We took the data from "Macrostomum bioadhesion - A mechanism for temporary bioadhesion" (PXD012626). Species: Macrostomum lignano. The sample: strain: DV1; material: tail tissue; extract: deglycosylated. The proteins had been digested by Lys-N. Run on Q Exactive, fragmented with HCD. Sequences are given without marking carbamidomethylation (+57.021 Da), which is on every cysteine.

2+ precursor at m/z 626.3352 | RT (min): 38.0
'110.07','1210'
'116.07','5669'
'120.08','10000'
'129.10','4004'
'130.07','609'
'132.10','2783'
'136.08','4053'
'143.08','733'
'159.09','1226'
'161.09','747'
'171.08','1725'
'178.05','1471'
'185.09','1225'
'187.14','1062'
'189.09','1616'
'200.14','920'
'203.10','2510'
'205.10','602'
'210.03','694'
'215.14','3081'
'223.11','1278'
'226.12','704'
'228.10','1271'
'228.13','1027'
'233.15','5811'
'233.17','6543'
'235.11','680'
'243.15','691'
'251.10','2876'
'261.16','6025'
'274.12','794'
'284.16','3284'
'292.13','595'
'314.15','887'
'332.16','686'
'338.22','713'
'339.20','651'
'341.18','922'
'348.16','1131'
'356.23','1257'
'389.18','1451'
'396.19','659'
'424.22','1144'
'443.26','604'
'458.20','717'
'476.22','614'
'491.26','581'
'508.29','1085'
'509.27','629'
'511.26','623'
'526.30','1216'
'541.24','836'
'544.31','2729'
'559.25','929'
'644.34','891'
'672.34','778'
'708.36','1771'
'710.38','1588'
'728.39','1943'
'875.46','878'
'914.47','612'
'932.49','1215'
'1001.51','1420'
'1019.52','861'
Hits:
* KNLSTPSFGSTL - 0.99
Modifications: none | Molecular formula: C55H90N14O19 | Monoisotopic mass: 1250.6507 Da | Share of listed intensity explained: 42% | Measured neutral mass: 1250.656 Da | Stretches of unproven order: K1-N2, P6-S7
Assigned peaks: 120.08 (imm. F) | 233.15 (y2) | 215.14 (y2-H2O) | 132.10 (y1) | 544.31 (b5) | 728.39 (b7) | 708.36 (y7) | 710.38 (b7-H2O) | 389.18 (internal PSFG) | 1001.51 (b10-H2O) | 356.23 (b3) | 526.30 (b5-H2O) | 932.49 (b9) | 314.15 (internal PSF-H2O) | 875.46 (b8) | 1019.52 (b10) | 274.12 (internal SFG-H2O) | 338.22 (b3-H2O) | 226.12 (b2-NH3) | 243.15 (b2) | 332.16 (internal PSF) | 339.20 (b3-NH3) | 476.22 (internal PSFGS) | 914.47 (b9-H2O) | 443.26 (b4) | 292.13 (internal SFG)